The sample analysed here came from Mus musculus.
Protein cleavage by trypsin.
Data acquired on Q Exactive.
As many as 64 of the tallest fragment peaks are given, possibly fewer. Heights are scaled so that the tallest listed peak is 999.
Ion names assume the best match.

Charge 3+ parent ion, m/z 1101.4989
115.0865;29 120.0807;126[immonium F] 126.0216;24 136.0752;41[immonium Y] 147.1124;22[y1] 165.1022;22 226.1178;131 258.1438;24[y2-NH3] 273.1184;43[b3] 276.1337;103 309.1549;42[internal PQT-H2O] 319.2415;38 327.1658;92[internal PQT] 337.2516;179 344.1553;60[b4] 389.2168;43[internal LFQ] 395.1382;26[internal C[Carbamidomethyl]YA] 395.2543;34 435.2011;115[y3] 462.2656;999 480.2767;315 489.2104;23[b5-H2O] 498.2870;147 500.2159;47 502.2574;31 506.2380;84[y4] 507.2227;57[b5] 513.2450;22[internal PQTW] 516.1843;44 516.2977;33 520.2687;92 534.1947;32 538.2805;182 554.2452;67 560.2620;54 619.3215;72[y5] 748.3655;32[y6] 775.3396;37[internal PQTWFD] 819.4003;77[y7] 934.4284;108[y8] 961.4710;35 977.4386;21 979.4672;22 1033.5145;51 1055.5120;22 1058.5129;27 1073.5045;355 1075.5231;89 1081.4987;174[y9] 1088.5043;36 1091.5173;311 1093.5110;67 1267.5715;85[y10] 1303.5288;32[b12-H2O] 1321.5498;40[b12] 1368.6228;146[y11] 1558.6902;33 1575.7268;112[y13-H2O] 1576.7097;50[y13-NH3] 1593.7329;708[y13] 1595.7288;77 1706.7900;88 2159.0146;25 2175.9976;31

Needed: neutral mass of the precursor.
Mass (neutral) 3301.475 Da, computed as (m/z − 1.00728) × 3.

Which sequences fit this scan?
GSQAYGSYC[Carbamidomethyl]YALFQIPQTWFDAELAC[Carbamidomethyl]QK, confident, 99%

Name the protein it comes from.
Regenerating islet-derived protein 3-beta (Reg3b, P35230), residues 43 to 70.

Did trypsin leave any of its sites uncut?
None present.

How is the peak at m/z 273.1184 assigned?
It is b3 at m/z 273.1184: the first 3 residues (GSQ), charge 1+.

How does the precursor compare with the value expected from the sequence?
m/z calculated: 1101.5022. Resulting error: -3.0 ppm.